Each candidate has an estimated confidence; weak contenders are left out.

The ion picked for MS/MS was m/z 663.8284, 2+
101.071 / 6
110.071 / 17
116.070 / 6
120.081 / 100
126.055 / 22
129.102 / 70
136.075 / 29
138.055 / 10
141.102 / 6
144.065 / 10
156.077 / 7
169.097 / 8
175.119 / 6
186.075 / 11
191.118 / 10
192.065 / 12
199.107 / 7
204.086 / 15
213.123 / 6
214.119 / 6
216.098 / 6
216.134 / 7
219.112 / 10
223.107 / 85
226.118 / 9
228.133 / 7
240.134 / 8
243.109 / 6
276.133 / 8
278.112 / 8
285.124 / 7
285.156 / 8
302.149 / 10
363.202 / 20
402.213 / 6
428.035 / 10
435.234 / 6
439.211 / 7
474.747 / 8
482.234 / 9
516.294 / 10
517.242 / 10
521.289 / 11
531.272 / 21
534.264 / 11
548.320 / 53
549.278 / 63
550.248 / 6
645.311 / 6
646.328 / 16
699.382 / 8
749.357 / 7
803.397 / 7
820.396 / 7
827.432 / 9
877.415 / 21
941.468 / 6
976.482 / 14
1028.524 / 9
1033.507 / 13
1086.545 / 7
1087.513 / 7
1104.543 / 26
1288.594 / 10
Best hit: YNKGASQAGVGAFG (0.99)
Elemental formula: C58H87N17O19
Precursor error: +4.4 ppm
Cleavages seen: 8 of 13
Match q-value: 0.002
Species: Diaphorina citri
Ion assignments:
ion	m/z
Imm-Q	101.071
Imm-F	120.081
Imm-Y	136.075
internal GVG	214.119
internal GAS	216.098
y2	223.107
internal AGV	228.133
y3-H2O	276.133
b2	278.112
internal AGVG	285.156
b9++	439.211
b5-NH3	517.242
b5	534.264
b7	749.357
b8	820.396
b9	877.415
b10	976.482
b11	1033.507
b12-NH3	1087.513
b12	1104.543

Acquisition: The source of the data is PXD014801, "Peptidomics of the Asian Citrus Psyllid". The sample material stems from Diaphorina citri. Peptides extracted with phenol, chloroform/methanol or TCA/acetone methods, separated by centrifugal ultrafiltration, desalted, and analysed by high-resolution LC-MS/MS on an Orbitrap Fusion Lumos. The peptides were not produced by a protease digestion step. MS instrument: Orbitrap Fusion Lumos.